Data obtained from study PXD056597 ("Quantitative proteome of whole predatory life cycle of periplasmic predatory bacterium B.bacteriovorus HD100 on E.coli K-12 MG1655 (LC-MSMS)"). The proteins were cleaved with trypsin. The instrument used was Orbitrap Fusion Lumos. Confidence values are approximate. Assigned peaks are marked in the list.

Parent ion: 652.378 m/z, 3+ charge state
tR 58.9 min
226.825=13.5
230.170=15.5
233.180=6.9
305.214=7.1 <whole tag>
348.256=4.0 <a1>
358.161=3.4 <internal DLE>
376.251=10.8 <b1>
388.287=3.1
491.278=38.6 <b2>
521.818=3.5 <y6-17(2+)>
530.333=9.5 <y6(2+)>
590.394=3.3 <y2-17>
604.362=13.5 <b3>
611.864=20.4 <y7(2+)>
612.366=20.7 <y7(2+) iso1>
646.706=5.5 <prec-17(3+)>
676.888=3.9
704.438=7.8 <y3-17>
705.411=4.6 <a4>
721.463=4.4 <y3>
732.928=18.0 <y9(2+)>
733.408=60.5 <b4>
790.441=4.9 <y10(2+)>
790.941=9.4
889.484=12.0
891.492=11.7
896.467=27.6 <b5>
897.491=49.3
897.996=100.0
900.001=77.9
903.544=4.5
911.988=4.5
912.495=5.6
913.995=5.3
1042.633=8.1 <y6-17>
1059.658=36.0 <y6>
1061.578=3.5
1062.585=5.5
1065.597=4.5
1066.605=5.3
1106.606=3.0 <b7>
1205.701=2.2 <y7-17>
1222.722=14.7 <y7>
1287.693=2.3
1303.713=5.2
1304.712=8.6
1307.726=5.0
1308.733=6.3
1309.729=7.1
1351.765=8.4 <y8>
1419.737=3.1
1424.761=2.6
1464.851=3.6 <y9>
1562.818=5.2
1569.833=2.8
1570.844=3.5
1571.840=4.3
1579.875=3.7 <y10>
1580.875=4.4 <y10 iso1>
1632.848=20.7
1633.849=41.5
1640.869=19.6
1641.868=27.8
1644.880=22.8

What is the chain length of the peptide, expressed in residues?
11 amino acid residues.

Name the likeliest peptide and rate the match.
(+304.21)-ADLEYPLQNK(+304.21)R
How sure: confident, 99%

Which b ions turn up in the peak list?
b1, b2, b3, b4, b5 and b7.